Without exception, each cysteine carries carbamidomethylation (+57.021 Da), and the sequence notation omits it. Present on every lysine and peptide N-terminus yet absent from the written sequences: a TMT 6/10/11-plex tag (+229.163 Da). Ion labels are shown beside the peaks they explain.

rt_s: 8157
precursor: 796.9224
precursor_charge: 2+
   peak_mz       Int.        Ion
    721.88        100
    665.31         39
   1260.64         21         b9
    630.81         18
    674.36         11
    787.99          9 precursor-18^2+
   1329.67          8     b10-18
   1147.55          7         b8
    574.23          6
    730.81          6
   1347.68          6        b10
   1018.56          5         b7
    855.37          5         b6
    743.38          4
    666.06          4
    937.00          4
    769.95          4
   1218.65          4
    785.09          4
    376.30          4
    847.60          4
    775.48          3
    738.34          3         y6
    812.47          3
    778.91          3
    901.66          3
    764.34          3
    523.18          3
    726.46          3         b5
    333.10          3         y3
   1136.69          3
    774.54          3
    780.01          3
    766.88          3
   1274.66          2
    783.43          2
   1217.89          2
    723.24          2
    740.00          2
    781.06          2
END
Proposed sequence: LNPATEYEISLN (99%)
PTMs: only the fixed ones; Precursor mass error: +0.4 ppm; Explained intensity: 22%; Precursor neutral mass: 1591.830 Da; Specificity: one end was not made by the enzyme; Order taken from the database: L1-T5, L11-N12

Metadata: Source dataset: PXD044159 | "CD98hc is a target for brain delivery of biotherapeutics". Species sampled: Homo sapiens. Protein digestion was performed with trypsin. Acquired on Orbitrap Fusion with CID. The fragment scans are low resolution (about ±0.5 m/z).